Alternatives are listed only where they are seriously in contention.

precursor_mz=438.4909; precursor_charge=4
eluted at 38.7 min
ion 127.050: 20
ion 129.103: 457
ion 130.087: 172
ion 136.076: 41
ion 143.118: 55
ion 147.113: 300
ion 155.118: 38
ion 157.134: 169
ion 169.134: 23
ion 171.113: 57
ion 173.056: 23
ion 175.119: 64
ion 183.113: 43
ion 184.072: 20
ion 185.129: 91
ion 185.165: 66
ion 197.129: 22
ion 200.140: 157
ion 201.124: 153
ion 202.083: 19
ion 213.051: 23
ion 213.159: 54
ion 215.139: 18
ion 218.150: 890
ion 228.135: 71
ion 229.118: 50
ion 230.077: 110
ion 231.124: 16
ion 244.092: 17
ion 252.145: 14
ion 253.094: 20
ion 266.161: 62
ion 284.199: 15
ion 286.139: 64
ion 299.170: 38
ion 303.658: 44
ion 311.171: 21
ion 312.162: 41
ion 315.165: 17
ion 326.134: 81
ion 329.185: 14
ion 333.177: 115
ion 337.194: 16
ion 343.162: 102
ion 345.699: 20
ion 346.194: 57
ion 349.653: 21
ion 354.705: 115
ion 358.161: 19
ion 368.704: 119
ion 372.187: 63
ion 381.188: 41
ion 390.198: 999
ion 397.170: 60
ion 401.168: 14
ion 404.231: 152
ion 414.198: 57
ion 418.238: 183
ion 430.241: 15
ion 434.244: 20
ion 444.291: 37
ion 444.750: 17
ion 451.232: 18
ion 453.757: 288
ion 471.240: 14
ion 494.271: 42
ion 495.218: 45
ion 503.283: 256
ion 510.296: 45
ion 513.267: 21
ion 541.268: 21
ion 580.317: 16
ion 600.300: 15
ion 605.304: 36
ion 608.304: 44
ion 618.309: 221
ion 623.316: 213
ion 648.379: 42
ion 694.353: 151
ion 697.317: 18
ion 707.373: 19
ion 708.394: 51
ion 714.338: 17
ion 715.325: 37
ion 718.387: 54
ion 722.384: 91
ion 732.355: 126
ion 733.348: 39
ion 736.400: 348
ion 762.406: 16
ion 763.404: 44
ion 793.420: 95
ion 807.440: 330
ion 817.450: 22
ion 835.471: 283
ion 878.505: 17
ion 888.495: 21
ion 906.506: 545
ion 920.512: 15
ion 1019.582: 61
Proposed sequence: KHDIEIVAINDLGDAK, 0.50 / KHDLEIVAINDLGDAK, 0.50
The I/L forms fit the peaks equally well.
Peak annotations, assuming the first: y1 (147.11), y2 (218.15), y3 (333.18), y4 (390.20), y5 (503.28), y5++ (252.15), y6 (618.31), y7 (732.36), b2 (266.16), b3 (381.19), b4 (494.27), b5 (623.32), b5++ (312.16), b6 (736.40), b6++ (368.70), b7 (835.47), b7++ (418.24), b8 (906.51), b8++ (453.76), b9 (1019.58), b9++ (510.30), y1-H2O (129.10), y1-NH3 (130.09), y2-H2O (200.14), y2-NH3 (201.12), y3-H2O (315.17), y4-H2O (372.19), y6-H2O (600.30), y7-H2O (714.34), y7-NH3 (715.33), b5-H2O (605.30), b6-H2O (718.39), b7-H2O (817.45), b8-H2O (888.50), b8-H2O++ (444.75), a8 (878.51), int VA-CO (143.12), int AI-CO (157.13), int VA (171.11), int GD (173.06), int AI (185.13), int IV-CO (185.17), int ND-CO (202.08), int IV (213.16), int IN (228.14), int DI (229.12), int ND (230.08), int GDA (244.09), int HD (253.09), int IVA (284.20), int DLG (286.14), int AIN (299.17), int IND (343.16), int DIE (358.16), int DLGD (401.17), int AIND (414.20), int HDIE (495.22)

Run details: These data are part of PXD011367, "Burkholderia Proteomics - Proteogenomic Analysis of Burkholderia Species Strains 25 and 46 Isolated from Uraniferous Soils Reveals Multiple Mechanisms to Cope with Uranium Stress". The sample originates from Burkholderia sp. H5.7(2011). Conditions of this sample: strain: SRS-46; genome: SAMN08567954; material: cells; treatment: untreated (no uranium); dose: 0 µM uranium; time: 1 day; medium: 4 M medium with 0.04% yeast extract. Protease: trypsin. The instrument was Q Exactive.